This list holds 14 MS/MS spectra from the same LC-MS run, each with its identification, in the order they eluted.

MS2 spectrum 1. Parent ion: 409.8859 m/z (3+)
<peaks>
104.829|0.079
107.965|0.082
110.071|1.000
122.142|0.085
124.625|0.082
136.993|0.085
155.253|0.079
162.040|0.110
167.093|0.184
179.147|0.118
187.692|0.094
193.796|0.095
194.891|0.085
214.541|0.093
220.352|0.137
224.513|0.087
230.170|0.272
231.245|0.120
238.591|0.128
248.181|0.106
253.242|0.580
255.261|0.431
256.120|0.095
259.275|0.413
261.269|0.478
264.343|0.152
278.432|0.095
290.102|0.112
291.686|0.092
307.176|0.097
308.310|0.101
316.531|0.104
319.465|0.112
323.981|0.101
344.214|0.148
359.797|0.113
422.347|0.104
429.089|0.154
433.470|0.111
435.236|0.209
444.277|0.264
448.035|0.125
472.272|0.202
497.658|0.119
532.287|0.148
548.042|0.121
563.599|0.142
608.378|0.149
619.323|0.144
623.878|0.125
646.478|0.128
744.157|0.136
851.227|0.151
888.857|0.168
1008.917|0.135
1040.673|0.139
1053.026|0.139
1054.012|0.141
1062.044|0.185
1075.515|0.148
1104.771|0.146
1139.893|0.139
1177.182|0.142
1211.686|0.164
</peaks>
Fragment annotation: 435.236: y3, 532.287: y4, 619.323: y5, 344.214: b1, 472.272: b2, 444.277: a2, 110.071: H immonium, 230.170: whole tag
Match: (tmt)-NQHSPPYR (99%)
Explained intensity: 23%
Source protein: Peroxidase (MGAL_10B059459, A0A8B6GSJ9)
Protein's organism: Mytilus galloprovincialis

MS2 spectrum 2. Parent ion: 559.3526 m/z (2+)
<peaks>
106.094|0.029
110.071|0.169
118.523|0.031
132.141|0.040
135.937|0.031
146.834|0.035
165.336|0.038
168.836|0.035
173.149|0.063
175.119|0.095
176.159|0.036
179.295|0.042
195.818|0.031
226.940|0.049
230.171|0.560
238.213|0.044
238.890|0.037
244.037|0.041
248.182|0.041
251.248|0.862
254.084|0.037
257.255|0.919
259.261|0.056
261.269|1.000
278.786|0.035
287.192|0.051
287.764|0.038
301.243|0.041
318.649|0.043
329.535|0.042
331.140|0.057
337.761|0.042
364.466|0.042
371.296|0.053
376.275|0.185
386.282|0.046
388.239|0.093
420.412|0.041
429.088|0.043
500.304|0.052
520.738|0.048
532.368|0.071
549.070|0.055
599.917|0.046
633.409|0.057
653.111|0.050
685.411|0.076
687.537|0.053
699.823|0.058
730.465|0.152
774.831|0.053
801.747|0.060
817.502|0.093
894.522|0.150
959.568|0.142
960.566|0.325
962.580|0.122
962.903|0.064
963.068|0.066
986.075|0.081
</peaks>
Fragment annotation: 376.275: y1, 532.368: y3, 633.409: y4, 730.465: y5, 287.192: b1, 388.239: b2, 685.411: b5, 230.171: whole tag
Match: (tmt)-GTPTVGK(tmt) (90%)
Explained intensity: 18%
Source protein: Translation initiation factor 4E (MGAL_10B077300, A0A8B6BYL3)
Protein's organism: Mytilus galloprovincialis

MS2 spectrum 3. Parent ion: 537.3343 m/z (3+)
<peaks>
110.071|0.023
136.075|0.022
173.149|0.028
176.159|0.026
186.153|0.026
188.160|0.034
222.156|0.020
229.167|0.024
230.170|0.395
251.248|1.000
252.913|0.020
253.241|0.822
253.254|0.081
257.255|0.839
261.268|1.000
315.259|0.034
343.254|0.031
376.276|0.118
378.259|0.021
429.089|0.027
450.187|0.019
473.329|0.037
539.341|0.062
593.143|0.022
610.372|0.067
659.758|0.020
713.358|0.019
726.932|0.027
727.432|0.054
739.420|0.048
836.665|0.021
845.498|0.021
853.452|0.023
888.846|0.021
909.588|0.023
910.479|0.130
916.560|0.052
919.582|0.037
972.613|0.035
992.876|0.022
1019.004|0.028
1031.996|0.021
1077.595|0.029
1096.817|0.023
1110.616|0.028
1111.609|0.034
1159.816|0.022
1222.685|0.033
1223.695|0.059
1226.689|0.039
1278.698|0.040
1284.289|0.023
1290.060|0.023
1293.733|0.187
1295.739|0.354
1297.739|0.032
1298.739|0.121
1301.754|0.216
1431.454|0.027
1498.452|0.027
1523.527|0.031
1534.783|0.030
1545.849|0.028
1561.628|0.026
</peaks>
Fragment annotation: 376.276: y1, 539.341: y2, 610.372: y3, 739.420: y4, 853.452: y5, 910.479: y6, 343.254: b1, 315.259: a1, 136.075: Y immonium, 230.170: whole tag
Match: (tmt)-LK(tmt)GNEAYK(tmt) (90%)
Explained intensity: 14%
Source protein: Stress-induced-phosphoprotein 1 (MGAL_10B006565, A0A8B6HJH3)
Protein's organism: Mytilus galloprovincialis

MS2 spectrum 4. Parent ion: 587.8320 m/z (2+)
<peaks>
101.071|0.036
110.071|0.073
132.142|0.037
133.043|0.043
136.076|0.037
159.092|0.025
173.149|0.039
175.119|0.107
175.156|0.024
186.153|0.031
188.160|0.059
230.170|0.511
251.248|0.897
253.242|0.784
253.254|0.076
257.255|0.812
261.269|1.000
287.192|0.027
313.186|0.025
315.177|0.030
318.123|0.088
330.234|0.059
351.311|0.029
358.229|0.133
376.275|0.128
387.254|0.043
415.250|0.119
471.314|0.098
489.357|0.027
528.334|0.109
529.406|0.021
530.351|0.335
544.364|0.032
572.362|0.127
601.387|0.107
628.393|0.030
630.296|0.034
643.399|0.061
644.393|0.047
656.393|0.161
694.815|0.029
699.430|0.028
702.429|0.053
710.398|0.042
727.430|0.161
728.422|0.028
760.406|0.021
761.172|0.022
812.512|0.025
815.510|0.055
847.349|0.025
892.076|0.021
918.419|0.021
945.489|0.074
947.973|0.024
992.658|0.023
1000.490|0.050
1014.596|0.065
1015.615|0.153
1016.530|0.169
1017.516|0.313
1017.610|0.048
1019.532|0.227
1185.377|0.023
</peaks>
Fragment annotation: 175.119: y1, 760.406: y6, 287.192: b1, 415.250: b2, 528.334: b3, 656.393: b4, 727.430: b5, 318.123: y2-NH3, 710.398: b5-NH3, 387.254: a2, 101.071: Q immonium, 133.043: C(cam) immonium, 230.170: whole tag
Match: (tmt)-GQLQALC(cam)R (90%)
Explained intensity: 18%
Source protein: Mitochondrial proton/calcium exchanger protein (MGAL_10B055056, A0A8B6GYG8)
Protein's organism: Mytilus galloprovincialis

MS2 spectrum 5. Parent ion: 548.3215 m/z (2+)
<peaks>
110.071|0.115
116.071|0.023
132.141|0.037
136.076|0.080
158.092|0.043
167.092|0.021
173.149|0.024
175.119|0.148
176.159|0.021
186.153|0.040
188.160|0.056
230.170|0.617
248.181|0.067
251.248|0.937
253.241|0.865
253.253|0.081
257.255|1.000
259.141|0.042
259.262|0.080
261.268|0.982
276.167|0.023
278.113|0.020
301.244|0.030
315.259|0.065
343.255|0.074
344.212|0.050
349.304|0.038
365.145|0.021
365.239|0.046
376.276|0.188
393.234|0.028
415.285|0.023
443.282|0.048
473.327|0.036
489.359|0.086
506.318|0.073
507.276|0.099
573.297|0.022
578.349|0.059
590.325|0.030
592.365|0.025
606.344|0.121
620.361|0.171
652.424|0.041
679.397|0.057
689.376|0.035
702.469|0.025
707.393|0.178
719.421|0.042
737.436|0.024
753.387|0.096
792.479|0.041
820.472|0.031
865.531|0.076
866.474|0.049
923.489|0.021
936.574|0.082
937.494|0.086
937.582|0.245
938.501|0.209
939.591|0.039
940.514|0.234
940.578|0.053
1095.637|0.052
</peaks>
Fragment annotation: 175.119: y1, 276.167: y2, 590.325: y5, 753.387: y6, 343.255: b1, 506.318: b2, 620.361: b3, 707.393: b4, 820.472: b5, 158.092: y1-NH3, 259.141: y2-NH3, 573.297: y5-NH3, 689.376: b4-H2O, 315.259: a1, 592.365: a3, 679.397: a4, 792.479: a5, 1095.637: prec, 136.076: Y immonium, 230.170: whole tag
Match: (tmt)-LYNSLTR (90%)
Explained intensity: 23%
Source protein: Uncharacterized protein (MGAL_10B049448, A0A8B6FCC8)
Protein's organism: Mytilus galloprovincialis

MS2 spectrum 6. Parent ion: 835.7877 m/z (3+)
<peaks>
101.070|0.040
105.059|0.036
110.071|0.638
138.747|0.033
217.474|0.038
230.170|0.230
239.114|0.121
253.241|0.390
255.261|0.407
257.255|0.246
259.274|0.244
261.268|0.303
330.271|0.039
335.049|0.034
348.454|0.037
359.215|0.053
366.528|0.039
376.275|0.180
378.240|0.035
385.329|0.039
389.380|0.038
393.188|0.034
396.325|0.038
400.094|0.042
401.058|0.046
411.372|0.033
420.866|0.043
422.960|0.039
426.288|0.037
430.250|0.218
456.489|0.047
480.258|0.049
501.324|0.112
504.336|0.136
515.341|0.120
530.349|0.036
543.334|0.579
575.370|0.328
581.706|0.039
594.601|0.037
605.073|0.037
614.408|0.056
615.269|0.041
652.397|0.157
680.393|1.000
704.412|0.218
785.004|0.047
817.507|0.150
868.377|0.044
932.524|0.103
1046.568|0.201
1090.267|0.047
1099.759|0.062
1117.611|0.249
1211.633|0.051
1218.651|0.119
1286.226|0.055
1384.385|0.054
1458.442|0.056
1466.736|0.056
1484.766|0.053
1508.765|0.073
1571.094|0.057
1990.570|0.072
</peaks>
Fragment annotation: 376.275: y1, 504.336: y2, 575.370: y3, 704.412: y4, 932.524: y6, 1046.568: y7, 1117.611: y8, 1218.651: y9, 359.215: b1, 430.250: b2, 543.334: b3, 680.393: b4, 515.341: a3, 652.397: a4, 239.114: internal HT, 480.258: internal HTLQ, 101.070: Q immonium, 110.071: H immonium, 230.170: whole tag
Match: (tmt)-EAIHHTLQQTANDLEAQK(tmt) (99%)
Explained intensity: 57%
Source protein: Tektin (MGAL_10B039022, A0A8B6CY60)
Protein's organism: Mytilus galloprovincialis

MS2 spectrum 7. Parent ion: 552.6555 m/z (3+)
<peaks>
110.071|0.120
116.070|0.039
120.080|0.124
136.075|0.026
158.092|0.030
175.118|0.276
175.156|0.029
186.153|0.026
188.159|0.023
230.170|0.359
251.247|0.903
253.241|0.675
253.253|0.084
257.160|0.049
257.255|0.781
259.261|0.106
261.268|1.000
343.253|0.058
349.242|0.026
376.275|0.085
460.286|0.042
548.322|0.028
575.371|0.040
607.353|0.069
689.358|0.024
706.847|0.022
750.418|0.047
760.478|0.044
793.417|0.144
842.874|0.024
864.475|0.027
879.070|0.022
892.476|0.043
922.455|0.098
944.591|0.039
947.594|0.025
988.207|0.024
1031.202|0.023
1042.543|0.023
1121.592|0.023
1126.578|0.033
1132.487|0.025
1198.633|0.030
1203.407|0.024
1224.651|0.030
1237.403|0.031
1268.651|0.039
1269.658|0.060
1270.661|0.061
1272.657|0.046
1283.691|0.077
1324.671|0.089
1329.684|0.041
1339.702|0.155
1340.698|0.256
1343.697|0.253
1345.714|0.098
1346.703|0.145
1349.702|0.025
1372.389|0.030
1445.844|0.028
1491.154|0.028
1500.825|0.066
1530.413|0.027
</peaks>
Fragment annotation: 175.118: y1, 460.286: y4, 607.353: y5, 793.417: y7, 922.455: y8, 1283.691: b7, 158.092: y1-NH3, 257.160: y2-NH3, 349.242: a1, 120.080: F immonium, 230.170: whole tag
Match: (tmt)-FK(tmt)EGEFSVVR (90%)
Explained intensity: 18%

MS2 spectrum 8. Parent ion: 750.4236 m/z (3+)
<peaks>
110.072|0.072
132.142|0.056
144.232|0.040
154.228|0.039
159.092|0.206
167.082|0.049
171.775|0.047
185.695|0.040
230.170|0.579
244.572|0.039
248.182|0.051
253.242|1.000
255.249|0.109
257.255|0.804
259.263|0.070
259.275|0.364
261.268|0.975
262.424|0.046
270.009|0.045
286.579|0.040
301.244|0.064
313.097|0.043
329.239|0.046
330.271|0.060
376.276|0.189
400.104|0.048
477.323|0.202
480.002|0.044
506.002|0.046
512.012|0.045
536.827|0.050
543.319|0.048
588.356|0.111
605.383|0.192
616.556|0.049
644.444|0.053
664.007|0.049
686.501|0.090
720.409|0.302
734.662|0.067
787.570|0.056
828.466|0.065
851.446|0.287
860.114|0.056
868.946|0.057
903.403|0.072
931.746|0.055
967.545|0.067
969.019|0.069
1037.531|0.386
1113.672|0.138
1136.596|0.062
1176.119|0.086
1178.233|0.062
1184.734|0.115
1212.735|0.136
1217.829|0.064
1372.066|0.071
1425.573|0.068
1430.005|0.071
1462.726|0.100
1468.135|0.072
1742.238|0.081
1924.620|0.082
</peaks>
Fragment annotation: 376.276: y1, 477.323: y2, 605.383: y3, 720.409: y4, 851.446: y5, 1037.531: y6, 1136.596: y7, 329.239: b1, 686.501: b2, 1113.672: b6, 1212.735: b7, 588.356: y3-NH3, 301.244: a1, 1184.734: a7, 159.092: W immonium, 230.170: whole tag
Match: (tmt)-VK(tmt)PENSVWMDQTK(tmt) (99%)
Explained intensity: 35%
Source protein: Acyl-coenzyme A thioesterase 9 (MGAL_10B002066, A0A8B6ED22)
Protein's organism: Mytilus galloprovincialis

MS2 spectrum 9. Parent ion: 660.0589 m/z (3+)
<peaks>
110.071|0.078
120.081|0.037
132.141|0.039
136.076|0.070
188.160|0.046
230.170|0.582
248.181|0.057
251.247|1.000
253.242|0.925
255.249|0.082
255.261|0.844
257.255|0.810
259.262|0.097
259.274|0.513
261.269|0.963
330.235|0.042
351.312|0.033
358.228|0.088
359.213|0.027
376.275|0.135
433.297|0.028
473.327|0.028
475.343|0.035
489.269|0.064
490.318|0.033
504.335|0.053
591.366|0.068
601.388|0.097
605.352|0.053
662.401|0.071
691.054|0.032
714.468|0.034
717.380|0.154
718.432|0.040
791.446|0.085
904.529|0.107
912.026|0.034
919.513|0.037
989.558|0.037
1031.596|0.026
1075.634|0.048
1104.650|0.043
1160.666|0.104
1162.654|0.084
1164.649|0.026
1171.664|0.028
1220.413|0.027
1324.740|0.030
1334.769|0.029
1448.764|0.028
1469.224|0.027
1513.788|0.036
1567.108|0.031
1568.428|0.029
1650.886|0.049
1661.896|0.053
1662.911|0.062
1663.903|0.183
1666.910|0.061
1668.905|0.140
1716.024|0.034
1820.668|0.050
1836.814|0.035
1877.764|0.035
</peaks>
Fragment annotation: 376.275: y1, 504.335: y2, 591.366: y3, 662.401: y4, 791.446: y5, 904.529: y6, 358.228: b1, 489.269: b2, 717.380: b4, 330.235: a1, 230.170: whole tag
Match: (tmt)-QMLDK(tmt)LEASQK(tmt) (90%)
Explained intensity: 16%
Source protein: Nesprin-1 (MGAL_10B088968, A0A8B6F2T3)
Protein's organism: Mytilus galloprovincialis

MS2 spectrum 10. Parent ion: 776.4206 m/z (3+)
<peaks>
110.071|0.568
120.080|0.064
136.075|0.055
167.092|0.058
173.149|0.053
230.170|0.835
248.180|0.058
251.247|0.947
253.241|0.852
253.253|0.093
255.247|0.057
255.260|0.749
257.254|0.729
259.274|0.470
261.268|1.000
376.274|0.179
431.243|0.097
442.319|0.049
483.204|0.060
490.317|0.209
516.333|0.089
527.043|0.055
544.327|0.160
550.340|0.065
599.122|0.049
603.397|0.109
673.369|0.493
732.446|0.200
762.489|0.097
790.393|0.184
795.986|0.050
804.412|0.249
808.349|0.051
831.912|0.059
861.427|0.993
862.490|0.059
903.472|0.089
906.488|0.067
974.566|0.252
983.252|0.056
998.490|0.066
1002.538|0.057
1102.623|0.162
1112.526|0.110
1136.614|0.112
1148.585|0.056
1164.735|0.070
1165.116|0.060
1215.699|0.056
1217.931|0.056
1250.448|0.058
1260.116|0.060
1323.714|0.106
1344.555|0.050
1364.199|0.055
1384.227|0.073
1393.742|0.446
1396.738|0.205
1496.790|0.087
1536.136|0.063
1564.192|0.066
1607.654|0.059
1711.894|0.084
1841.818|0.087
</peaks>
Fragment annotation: 376.274: y1, 490.317: y2, 603.397: y3, 732.446: y4, 974.566: y6, 1102.623: y7, 1215.699: y8, 431.243: b2, 544.327: b3, 673.369: b4, 804.412: b5, 861.427: b6, 998.490: b7, 1112.526: b8, 516.333: a3, 110.071: H immonium, 230.170: whole tag
Match: (tmt)-SNLEMGHNLQLEELNK(tmt) (99%)
Explained intensity: 37%
Source protein: NAD(P)H oxidase (H2O2-forming) (MGAL_10B090349, A0A8B6GX76)
Protein's organism: Mytilus galloprovincialis

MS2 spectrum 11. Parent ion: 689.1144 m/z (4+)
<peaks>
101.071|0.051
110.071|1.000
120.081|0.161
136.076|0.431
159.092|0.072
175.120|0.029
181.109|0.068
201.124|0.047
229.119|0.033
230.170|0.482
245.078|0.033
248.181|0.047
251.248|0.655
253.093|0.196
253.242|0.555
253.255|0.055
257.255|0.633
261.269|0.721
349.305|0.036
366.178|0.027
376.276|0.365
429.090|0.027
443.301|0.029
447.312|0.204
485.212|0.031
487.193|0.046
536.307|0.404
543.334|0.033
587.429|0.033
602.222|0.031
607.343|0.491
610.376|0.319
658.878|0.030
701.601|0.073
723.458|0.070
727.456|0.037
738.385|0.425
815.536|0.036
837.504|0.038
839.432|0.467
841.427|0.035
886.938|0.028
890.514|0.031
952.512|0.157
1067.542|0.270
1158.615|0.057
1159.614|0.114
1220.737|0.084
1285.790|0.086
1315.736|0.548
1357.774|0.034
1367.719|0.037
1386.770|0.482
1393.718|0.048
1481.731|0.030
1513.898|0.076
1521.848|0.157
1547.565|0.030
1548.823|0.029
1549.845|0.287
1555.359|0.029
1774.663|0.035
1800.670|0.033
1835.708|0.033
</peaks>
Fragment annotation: 376.276: y1, 536.307: y2, 607.343: y3, 738.385: y4, 839.432: y5, 952.512: y6, 1067.542: y7, 587.429: b1, 443.301: b4^2+, 1315.736: b7, 1386.770: b8, 1549.845: b9, 1521.848: a9, 201.124: internal DL-CO, 229.119: internal DL, 245.078: internal ED, 253.093: internal HD, 366.178: internal HDL, 487.193: internal DAYH, 101.071: Q immonium, 110.071: H immonium, 136.076: Y immonium, 159.092: W immonium, 230.170: whole tag
Match: (tmt)-K(tmt)LGQWEDAYHDLTMAC(cam)K(tmt) (99%)
Explained intensity: 58%
Source protein: Suppressor of tumorigenicity protein 13 (MGAL_10B089954, A0A8B6DGK3)
Protein's organism: Mytilus galloprovincialis

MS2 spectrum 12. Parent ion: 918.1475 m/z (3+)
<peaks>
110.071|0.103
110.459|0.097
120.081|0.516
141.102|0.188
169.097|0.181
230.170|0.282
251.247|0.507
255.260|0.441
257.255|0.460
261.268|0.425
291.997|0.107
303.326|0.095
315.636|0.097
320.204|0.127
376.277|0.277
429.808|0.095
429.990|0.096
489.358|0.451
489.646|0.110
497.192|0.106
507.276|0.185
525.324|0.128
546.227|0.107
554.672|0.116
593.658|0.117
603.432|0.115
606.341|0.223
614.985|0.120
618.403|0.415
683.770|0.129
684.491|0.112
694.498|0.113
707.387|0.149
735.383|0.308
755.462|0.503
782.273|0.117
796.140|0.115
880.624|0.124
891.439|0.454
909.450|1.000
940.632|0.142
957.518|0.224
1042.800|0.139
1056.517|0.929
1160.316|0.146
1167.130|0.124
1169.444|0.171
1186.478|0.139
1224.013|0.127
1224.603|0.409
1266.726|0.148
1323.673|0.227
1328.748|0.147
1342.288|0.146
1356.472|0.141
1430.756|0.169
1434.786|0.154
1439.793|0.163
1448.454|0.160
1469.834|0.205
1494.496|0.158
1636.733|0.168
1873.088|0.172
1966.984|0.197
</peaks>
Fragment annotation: 376.277: y1, 489.358: y2, 618.403: y3, 755.462: y4, 957.518: y6, 507.276: b2, 606.341: b3, 735.383: b4, 909.450: b6, 1056.517: b7, 1224.603: b9, 1323.673: b10, 891.439: b6-H2O, 707.387: a4, 141.102: internal PA-CO, 169.097: internal PA, 110.071: H immonium, 120.081: F immonium, 230.170: whole tag
Match: (tmt)-YNVESSFPAVVMELSDHEIK(tmt) (99%)
Explained intensity: 49%
Source protein: EF-hand domain-containing protein 1 (MGAL_10B034900, A0A8B6DR40)
Protein's organism: Mytilus galloprovincialis

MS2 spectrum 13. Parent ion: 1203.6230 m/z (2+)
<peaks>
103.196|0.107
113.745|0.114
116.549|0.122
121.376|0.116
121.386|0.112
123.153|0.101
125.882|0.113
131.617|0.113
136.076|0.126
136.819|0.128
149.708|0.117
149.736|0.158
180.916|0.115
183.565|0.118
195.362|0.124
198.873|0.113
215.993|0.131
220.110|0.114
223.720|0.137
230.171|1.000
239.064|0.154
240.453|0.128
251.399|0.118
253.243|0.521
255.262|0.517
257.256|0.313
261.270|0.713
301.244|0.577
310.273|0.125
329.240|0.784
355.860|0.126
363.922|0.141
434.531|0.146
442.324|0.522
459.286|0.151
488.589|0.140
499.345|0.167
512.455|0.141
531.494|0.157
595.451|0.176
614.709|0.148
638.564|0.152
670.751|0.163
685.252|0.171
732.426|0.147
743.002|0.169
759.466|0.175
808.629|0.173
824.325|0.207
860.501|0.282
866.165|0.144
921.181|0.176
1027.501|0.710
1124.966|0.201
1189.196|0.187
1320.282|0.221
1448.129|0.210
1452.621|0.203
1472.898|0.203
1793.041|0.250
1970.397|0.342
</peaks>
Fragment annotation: 1027.501: y9, 329.240: b1, 442.324: b2, 499.345: b3, 759.466: b5, 860.501: b6, 301.244: a1, 136.076: Y immonium, 230.171: whole tag
Match: (tmt)-VLGPYTFSIGDTTGLSTYER (90%)
Explained intensity: 32%
Source protein: E1 ubiquitin-activating enzyme (MGAL_10B049942, A0A8B6GA17)
Protein's organism: Mytilus galloprovincialis

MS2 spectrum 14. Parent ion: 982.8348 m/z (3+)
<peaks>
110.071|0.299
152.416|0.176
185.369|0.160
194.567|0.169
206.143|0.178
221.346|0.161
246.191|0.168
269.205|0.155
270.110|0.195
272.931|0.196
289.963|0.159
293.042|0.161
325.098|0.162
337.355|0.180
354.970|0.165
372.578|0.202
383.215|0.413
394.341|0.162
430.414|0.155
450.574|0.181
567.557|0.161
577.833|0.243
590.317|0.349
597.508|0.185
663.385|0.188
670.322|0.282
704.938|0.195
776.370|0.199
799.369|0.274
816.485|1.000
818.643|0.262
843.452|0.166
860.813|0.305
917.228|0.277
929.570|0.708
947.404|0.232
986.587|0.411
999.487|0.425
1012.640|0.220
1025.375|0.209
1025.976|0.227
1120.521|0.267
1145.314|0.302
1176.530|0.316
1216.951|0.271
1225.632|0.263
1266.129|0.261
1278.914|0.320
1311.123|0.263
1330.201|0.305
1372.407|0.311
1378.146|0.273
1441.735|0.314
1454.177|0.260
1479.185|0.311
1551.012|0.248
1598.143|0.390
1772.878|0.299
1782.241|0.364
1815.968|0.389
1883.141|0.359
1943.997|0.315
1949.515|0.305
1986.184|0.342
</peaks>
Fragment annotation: 383.215: y3, 670.322: y6, 799.369: y7, 999.487: y9, 1441.735: y13, 590.317: b3, 816.485: b5, 929.570: b6, 986.587: b7, 270.110: internal GPD, 110.071: H immonium
Match: (tmt)-SLC(cam)LLLGPDFC(cam)TDIITVETADHAR (90%)
Explained intensity: 27%
Source protein: Major vault protein (MGAL_10B062589, A0A8B6C847)
Protein's organism: Mytilus galloprovincialis

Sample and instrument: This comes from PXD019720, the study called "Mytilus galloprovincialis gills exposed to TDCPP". Taxonomy: Mytilus galloprovincialis. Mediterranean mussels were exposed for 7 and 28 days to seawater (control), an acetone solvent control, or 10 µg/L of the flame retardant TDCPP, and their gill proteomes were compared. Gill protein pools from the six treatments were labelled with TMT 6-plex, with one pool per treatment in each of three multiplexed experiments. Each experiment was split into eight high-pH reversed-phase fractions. Conditions of this sample: run type: fraction series; material: gills; mixed conditions: control, solvent control (acetone) and TDCPP 10 µg/L at 7 and 28 days; extract: high pH reversed-phase peptide fraction; fraction: fraction 6. The proteins underwent trypsin digestion. Recorded on LTQ Orbitrap Elite.